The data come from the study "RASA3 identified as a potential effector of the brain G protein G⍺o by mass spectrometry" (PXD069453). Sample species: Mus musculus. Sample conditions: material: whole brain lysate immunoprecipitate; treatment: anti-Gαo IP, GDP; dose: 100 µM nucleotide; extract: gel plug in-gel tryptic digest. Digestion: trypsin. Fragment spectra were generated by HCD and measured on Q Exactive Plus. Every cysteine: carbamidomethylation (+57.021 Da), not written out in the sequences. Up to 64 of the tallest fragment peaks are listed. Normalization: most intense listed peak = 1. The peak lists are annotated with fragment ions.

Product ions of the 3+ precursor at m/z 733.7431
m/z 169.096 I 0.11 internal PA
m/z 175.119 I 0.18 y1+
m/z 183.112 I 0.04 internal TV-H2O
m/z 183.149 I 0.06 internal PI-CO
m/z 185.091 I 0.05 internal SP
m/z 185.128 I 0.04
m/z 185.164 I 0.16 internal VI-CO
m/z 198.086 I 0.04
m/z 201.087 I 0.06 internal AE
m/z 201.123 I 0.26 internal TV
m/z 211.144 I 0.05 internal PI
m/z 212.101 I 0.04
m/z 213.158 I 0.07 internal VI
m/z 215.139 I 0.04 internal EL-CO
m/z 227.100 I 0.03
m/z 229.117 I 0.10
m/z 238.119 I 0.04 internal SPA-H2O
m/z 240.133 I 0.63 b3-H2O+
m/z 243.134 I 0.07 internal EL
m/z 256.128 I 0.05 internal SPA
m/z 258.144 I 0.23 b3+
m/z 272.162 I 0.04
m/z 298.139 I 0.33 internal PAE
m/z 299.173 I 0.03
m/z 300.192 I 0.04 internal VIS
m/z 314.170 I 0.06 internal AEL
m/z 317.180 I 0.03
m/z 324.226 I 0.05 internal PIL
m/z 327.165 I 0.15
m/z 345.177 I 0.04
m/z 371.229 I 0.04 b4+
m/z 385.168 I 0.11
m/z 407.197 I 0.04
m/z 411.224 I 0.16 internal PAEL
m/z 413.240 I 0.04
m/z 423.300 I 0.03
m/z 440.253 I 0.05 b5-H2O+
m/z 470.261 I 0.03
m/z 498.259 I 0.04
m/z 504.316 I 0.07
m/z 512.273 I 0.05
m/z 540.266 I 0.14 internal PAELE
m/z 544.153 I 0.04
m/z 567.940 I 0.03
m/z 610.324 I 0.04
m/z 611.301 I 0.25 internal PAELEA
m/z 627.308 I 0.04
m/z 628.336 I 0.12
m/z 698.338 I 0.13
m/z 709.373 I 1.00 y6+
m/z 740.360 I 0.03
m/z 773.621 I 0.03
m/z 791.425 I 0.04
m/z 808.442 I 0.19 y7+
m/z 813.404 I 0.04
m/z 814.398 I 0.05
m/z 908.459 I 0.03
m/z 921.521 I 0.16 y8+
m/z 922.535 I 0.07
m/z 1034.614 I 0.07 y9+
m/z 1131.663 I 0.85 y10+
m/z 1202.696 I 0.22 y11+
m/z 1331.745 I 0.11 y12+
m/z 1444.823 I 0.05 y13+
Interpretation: GTVISPAELEAPILVPHTAQR (99%)
Calculated monoisotopic mass: 2198.2059 Da
Error: +0.7 ppm
Explained intensity: 78%
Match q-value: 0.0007
Protein: Vacuolar protein sorting-associated protein 52 homolog (Vps52, Q8C754)
Taxon: Mus musculus
Precursor neutral mass: 2198.207 Da